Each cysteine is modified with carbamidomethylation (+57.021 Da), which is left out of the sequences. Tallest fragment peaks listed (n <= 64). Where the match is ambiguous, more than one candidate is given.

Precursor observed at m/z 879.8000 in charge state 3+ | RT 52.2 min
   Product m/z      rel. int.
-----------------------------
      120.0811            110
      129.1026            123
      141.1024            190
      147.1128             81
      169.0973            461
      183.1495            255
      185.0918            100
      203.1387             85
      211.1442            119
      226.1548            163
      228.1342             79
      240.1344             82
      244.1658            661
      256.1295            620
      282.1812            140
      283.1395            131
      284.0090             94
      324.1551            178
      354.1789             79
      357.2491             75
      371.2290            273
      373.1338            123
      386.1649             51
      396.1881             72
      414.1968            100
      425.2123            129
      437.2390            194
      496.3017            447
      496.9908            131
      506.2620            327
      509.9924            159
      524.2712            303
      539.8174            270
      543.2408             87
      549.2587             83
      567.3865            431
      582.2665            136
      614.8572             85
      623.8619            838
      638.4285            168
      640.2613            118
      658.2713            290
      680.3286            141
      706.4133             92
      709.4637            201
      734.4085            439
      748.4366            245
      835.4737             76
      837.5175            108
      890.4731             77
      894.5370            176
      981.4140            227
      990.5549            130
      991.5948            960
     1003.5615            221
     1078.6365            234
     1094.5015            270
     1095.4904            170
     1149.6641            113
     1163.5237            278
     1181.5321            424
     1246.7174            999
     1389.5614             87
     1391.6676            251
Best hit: EGVQEDPPELSPIPASPGQAAPLLPK - 99%
Modified residues: none; Calculated mass: 2636.3697 Da; Precursor error: +3.2 ppm; Matched intensity: 79%; Species: Homo sapiens; Precursor neutral mass: 2636.378 Da; Order taken from the database: E1-Q4, P7-E9, P12-I13, P22-L23
Assigned peaks: 1246.72 [y13], 991.59 [y10], 623.86 [y13++], 244.17 [y2], 256.13 [internal PAS], 169.10 [internal PA], 496.30 [y10++], 567.39 [y5], 1181.53 [b11], 524.27 [internal PPELS], 658.27 [b6], 1163.52 [b11-H2O], 1094.50 [b10], 539.82 [y11++], 183.15 [internal PI-CO], 1391.67 [b13], 1078.64 [y11], 981.41 [b9], 709.46 [y7], 437.24 [internal PPEL], 141.10 [internal PA-CO], 324.16 [internal PPE], 894.54 [y9], 638.43 [y6], 226.15 [y2-H2O], 282.18 [internal IPA], 283.14 [internal PGQ], 990.55 [y20++], 425.21 [internal PGQAA], 129.10 [y1-H2O], 373.13 [internal QED], 211.14 [internal PI], 640.26 [b6-H2O], 1149.66 [y12], 837.52 [y8], 414.20 [b4], 185.09 [internal SP], 543.24 [b5], 614.86 [y13-H2O++], 240.13 [internal AAP], 147.11 [y1], 228.13 [internal VQ], 354.18 [internal PGQA], 357.25 [y3], 396.19 [b4-H2O]

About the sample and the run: The sample was prepared from Homo sapiens. Which fragmentation method? HCD.